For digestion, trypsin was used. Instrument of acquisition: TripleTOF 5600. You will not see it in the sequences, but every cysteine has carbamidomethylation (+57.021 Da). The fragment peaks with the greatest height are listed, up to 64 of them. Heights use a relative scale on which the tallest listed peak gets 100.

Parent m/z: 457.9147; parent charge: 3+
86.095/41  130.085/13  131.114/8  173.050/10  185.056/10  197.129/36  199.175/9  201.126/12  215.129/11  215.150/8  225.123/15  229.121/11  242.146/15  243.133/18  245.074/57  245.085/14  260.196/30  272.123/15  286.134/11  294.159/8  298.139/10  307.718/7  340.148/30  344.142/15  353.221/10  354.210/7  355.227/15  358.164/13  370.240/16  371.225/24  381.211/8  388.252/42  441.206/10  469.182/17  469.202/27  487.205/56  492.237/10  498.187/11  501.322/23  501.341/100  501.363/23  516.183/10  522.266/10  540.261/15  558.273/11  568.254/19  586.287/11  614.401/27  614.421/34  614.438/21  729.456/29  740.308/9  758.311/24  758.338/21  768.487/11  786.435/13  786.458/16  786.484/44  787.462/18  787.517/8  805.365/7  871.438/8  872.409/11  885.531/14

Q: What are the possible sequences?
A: EIDEVGDLLQLK
Confidence: 0.99
Other candidates: nothing close

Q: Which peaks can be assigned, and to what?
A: 260.196 y2+; 388.252 y3+; 501.341 y4+; 614.421 y5+; 307.718 y5++; 729.456 y6+; 786.484 y7+; 885.531 y8+; 243.133 b2+; 358.164 b3+; 487.205 b4+; 758.311 b7+; 130.085 y1-NH3+; 371.225 y3-NH3+; 225.123 b2-H2O+; 340.148 b3-H2O+; 469.202 b4-H2O+; 568.254 b5-H2O+; 740.308 b7-H2O+; 272.123 internal-VGD; 344.142 internal-DEV; 86.095 immonium L/I